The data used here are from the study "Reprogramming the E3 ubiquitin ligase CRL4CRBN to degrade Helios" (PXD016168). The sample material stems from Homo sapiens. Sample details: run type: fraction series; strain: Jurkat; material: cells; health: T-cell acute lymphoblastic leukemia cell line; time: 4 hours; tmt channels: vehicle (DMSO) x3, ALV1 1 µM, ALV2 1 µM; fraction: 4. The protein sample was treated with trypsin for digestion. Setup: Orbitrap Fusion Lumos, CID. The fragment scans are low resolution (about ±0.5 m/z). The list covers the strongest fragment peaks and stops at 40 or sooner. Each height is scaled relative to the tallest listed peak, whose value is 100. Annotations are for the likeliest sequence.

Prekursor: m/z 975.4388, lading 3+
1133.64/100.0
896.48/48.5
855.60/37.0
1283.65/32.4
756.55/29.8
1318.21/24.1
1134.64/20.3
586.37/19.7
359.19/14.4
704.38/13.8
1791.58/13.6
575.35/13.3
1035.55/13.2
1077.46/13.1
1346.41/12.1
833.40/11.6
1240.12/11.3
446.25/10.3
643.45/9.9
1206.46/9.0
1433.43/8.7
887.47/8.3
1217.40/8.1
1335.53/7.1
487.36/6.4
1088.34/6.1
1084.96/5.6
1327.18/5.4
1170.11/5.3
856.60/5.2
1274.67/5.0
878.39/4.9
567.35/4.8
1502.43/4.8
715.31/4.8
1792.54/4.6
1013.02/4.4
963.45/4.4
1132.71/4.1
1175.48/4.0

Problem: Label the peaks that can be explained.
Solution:
359.19	y3
446.25	y4
575.35	y5
704.38	y6
833.40	y7
1077.46	y9
1206.46	y10
1335.53	y11
1791.58	y15
896.48	y15^2
1035.55	y17^2
1084.96	y18^2
1170.11	y20^2
487.36	b3
586.37	b4
643.45	b5
756.55	b6
855.60	b7
1133.64	b9
567.35	b9^2
1175.48	b19^2
1240.12	b20^2
1283.65	b21^2
1327.18	b22^2
887.47	y15-H2O^2
1132.71	y19-H2O^2
1274.67	b21-H2O^2
1318.21	b22-H2O^2
856.60	b7 isotope
1134.64	b9 isotope
1792.54	y15 isotope

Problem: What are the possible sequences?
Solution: (+229.16)-GSLVGLVDYPDDEEEDEEEESSPR
P(correct): 99%

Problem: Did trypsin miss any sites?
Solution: Zero missed sites.